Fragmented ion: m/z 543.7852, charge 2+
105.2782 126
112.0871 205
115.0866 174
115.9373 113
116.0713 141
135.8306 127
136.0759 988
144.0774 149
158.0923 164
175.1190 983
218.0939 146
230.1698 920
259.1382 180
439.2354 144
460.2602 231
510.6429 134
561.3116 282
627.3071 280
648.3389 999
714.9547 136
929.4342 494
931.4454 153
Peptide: [TMT6plex]-TETSYTR
Chance of being right: 85%
Error: +0.2 ppm
Cleavages seen: 4 of 6
Observed mass: 1085.556 Da
Termini: one end was not made by the enzyme
Residues whose order the peaks leave open: T1-E2, Y5-T6
Fragment ions: 112.0871 = immonium R-NH3, 136.0759 = immonium Y, 158.0923 = y1-NH3, 175.1190 = y1, 230.1698 = tag ion, 259.1382 = y2-NH3, 439.2354 = y3, 460.2602 = b2, 561.3116 = b3, 627.3071 = y5, 648.3389 = b4

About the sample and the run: Origin (species): Homo sapiens. Kinobeads competition pull-down with PARP inhibitors (olaparib, talazoparib, niraparib) in a lysate mix of human cell lines and placenta, in a 9-point dose-response with TMT quantification. The aim is to find kinase off-targets of each inhibitor. Experimental condition: material: lysate mix of HEK293, K-562, HepG2 cells and placenta; method: kinobeads pull-down, TMT labelled. The proteins had been digested by trypsin.